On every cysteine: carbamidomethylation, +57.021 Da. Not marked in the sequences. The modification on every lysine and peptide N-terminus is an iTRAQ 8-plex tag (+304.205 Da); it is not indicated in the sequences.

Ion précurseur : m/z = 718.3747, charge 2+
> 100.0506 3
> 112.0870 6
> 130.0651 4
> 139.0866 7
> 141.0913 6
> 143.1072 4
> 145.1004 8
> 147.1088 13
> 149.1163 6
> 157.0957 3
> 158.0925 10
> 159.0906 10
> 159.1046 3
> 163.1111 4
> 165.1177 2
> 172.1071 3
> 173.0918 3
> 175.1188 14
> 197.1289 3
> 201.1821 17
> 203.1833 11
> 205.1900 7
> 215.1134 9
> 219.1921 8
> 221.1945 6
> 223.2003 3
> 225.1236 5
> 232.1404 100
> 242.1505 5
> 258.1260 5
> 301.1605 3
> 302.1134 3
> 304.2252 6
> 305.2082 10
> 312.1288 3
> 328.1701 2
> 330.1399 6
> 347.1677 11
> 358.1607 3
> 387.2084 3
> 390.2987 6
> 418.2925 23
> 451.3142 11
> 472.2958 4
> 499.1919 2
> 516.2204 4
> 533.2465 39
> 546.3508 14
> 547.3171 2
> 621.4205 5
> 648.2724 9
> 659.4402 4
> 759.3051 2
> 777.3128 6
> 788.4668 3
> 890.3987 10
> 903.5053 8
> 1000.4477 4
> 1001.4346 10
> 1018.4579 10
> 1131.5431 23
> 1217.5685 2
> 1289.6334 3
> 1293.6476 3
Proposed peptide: IQLEDWN[+0.9840]GR
Confidence: confident, 99%
PTMs: deamidation on N7
Precursor mass error: -4.3 ppm
Bonds covered: 8 of 8
Residues whose order the peaks leave open: none
Fragment assignments: [(175.1188, "y1"), (232.1404, "y2"), (347.1677, "y3"), (533.2465, "y4"), (648.2724, "y5"), (777.3128, "y6"), (890.3987, "y7"), (1018.4579, "y8"), (418.2925, "b1"), (546.3508, "b2"), (659.4402, "b3"), (903.5053, "b5"), (158.0925, "y1-17"), (215.1134, "y2-17"), (330.1399, "y3-17"), (516.2204, "y4-17"), (759.3051, "y6-18"), (1000.4477, "y8-18"), (1001.4346, "y8-17"), (390.2987, "a1"), (242.1505, "int. QL"), (302.1134, "int. DW"), (358.1607, "int. LED"), (112.0870, "imm. R-17"), (159.0906, "imm. W")]

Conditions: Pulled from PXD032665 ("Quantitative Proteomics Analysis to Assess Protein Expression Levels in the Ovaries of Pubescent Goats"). The sample under study is from Capra hircus. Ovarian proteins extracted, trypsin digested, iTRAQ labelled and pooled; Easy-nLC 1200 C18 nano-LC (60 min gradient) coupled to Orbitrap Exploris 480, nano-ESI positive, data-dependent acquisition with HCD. Conditions of this sample: strain: Anhui white goat; material: ovary; itraq mix: prepubertal and pubertal ovaries. Digestion was done with trypsin.